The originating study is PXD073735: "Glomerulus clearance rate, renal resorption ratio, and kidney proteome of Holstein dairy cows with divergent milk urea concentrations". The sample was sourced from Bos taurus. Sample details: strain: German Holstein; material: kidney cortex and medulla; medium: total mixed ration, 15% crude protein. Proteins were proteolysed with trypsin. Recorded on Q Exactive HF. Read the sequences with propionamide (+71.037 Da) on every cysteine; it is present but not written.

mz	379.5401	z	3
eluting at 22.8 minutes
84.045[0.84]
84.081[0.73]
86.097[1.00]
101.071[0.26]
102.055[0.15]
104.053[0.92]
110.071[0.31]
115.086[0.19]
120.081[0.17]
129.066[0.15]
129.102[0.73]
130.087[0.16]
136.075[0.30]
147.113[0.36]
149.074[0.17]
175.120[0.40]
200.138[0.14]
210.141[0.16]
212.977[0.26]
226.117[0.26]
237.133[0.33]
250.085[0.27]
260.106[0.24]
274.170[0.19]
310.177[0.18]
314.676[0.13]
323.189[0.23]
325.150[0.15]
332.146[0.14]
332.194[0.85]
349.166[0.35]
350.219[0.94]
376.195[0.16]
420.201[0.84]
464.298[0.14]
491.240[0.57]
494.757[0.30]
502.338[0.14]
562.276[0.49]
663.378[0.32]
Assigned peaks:
* 175.120 = y1 +R
* 349.166 = y2 +C
* 420.201 = y3 +A
* 491.240 = y4 +A
* 562.276 = y5 +A
* 237.133 = b2 +VH
* 350.219 = b3 +L
* 84.045 = imm. Q-NH3
* 86.097 = imm. L/I
* 101.071 = imm. Q
* 110.071 = imm. H
Candidates:
1. VHLPQAAACR (probable, 90%)
Theoretical neutral mass: 1135.5920 Da; Error: +5.6 ppm; Matched intensity: 43%; Bond coverage: 7 of 9; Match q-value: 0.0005; Source protein: Epiplakin 1 (EPPK1, A0A3Q1LMV9); Protein positions: 1371-1380; Protein's organism: Bos taurus